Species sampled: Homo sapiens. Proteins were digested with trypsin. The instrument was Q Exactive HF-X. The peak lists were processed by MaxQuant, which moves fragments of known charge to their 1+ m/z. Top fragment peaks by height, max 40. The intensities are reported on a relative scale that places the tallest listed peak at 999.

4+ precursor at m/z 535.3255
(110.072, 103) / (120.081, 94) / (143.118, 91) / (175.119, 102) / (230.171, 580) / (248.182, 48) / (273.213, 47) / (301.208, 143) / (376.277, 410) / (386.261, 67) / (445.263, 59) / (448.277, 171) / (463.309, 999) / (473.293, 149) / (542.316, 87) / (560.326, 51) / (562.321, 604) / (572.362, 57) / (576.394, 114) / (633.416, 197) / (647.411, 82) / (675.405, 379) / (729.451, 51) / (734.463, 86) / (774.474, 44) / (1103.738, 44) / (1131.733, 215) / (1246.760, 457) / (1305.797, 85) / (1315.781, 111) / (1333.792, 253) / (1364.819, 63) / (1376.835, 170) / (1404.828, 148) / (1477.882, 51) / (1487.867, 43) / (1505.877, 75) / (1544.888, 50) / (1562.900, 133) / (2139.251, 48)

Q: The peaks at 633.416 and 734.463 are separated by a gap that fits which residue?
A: The interval measures 101.047 and matches threonine (T), residue mass 101.048.

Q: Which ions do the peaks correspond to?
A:
463.309  y2
562.321  b3
230.171  whole tag
1246.760  b7
376.277  y1
675.405  b4
1333.792  b8
1131.733  b6
633.416  y4
448.277  b2
1376.835  a9
473.293  internal K[+229.1629]D
1404.828  b9
301.208  b1
1562.900  b11
576.394  y3
1315.781  b8-H2O
120.081  imm F
542.316  internal K[+229.1629]DS-H2O
734.463  y5
1305.797  a8
647.411  a4
1505.877  b10
1364.819  y9
572.362  internal VK[+229.1629]D
560.326  internal K[+229.1629]DS
1477.882  a10
1544.888  b11-H2O
273.213  a1
774.474  b5
1103.738  a6
1487.867  b10-H2O

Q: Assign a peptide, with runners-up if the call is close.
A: [+229.1629]-AFNLVK[+229.1629]DSATGLSK[+229.1629]
Estimated probability: 0.99

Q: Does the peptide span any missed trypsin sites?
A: The chain stayed uncut after K6, which makes 1.

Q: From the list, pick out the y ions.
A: y1, y2, y3, y4, y5 and y9.

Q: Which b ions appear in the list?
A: b1, b2, b3, b4, b5, b6, b7, b8, b9, b10 and b11.

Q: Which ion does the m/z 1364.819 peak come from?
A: Identity of m/z 1364.819: y9 - the last 9 residues (KDSATGLSK), charge 1+.